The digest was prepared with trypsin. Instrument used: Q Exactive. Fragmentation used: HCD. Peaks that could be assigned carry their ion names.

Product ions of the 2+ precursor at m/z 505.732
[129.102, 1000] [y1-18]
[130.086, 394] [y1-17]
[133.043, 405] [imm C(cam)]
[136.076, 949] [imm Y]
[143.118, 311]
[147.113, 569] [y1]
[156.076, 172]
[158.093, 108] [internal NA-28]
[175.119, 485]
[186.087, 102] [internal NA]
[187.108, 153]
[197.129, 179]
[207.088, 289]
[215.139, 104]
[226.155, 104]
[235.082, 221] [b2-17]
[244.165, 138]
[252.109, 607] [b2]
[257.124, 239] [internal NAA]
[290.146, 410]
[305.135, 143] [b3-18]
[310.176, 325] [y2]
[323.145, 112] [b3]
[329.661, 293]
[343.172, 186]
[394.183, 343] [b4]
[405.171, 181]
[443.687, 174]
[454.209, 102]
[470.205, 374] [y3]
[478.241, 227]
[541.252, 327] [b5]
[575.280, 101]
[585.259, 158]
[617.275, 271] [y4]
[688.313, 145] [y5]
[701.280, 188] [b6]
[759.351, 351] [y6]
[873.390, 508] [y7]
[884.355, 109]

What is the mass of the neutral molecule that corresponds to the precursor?
Using (m/z − 1.00728) × 2, the mass is 1009.449 Da.

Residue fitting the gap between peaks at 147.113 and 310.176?
Subtraction gives 163.063, which matches the residue mass of tyrosine (Y) (163.063).

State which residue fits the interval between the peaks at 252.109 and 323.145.
The gap comes to 71.036. The residue that fits is alanine (A), residue mass 71.037.

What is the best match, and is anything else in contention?
HNAAFC[+57.0215]YK
Match probability: 99%

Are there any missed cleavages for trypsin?
It has none.

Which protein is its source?
Sorbitol dehydrogenase (SORD, Q00796), residues 135 to 142.

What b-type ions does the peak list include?
b2, b3, b4, b5 and b6.

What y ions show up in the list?
y1, y2, y3, y4, y5, y6 and y7.